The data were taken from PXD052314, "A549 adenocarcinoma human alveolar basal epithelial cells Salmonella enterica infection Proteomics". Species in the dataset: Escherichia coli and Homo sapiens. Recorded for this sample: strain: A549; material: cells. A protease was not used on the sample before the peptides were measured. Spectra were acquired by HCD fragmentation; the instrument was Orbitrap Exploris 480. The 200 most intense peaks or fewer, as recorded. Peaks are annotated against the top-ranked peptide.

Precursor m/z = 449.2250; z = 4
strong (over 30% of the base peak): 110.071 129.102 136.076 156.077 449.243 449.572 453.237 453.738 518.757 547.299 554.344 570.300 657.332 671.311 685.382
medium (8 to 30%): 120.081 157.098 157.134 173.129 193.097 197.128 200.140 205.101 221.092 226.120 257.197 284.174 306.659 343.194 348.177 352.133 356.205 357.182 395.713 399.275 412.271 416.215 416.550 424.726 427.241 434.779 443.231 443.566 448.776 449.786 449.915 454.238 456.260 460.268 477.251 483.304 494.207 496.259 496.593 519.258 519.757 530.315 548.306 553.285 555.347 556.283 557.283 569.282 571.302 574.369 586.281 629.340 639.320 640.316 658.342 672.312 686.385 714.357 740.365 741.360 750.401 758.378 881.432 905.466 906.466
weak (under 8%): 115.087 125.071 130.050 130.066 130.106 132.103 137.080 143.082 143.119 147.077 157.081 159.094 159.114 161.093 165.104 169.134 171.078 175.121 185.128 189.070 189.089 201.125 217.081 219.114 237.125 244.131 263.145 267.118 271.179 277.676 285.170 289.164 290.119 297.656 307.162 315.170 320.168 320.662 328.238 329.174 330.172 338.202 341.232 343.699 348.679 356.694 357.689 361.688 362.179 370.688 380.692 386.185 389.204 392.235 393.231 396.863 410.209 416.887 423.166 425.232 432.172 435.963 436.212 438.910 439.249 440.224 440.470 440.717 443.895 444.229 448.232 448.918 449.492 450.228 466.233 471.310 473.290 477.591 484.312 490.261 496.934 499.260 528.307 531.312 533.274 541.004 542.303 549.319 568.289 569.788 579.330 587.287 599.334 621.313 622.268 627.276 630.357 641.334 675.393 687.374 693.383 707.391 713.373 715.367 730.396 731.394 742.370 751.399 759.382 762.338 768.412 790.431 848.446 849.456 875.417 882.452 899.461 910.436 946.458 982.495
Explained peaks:
ion	m/z
y1 +H	156.077
y2 +K	284.174
y3 +K	412.271
y4 +A	483.304
y5 +A	554.344
y5²⁺	277.676
y6 +M	685.382
y6²⁺	343.194
y7 +Y	848.446
y7²⁺	424.726
y8 +G	905.466
y8²⁺	453.237
y9²⁺ +M	518.757
y10²⁺ +T	569.282
b2 +AL	185.128
b3 +R	341.232
b4 +D	456.260
b5 +N	570.300
b6 +S	657.332
b6²⁺	329.174
b7 +T	758.378
y7-NH3²⁺	416.215
b6-H2O	639.320
b6-H2O²⁺	320.168
b7-H2O	740.365
b7-NH3	741.360
b7-H2O²⁺	370.688
b8-H2O²⁺	436.212
a2	157.134
a5	542.303
a6	629.340
internal AA-CO	115.087
internal AA	143.082
internal ST-CO	161.093
internal ST-H2O	171.078
internal MG	189.070
internal ST	189.089
internal GY-CO	193.097
internal AK	200.140
internal GY	221.092
internal KK	257.197
internal AAK	271.179
internal TMG	290.119
internal MGY	352.133
internal AAKK	399.275
internal LRDN	499.260
imm. H	110.071
imm. Y	136.076
imm. Y M+1	137.080
y1 M+1	157.081
y6²⁺ M+1	343.699
y7²⁺ M+1	425.232
y8²⁺ M+1	453.738
y8²⁺ M+2	454.238
y4 M+1	484.312
y9²⁺ M+1	519.258
y9²⁺ M+2	519.757
y5 M+1	555.347
y10²⁺ M+1	569.788
b5 M+1	571.302
y6 M+1	686.385
b7 M+1	759.382
y7 M+1	849.456
y8 M+1	906.466
Top candidate: ALRDNSTMGYMAAKKH (secure, 99%)
Molecular formula: C75H124N24O23S2 | Calculated mass: 1792.8713 Da | Mass error: -0.2 ppm | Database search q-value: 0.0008 | From protein: Heat shock protein HSP 90-alpha (HSP90AA1, P07900) | Location: 618-633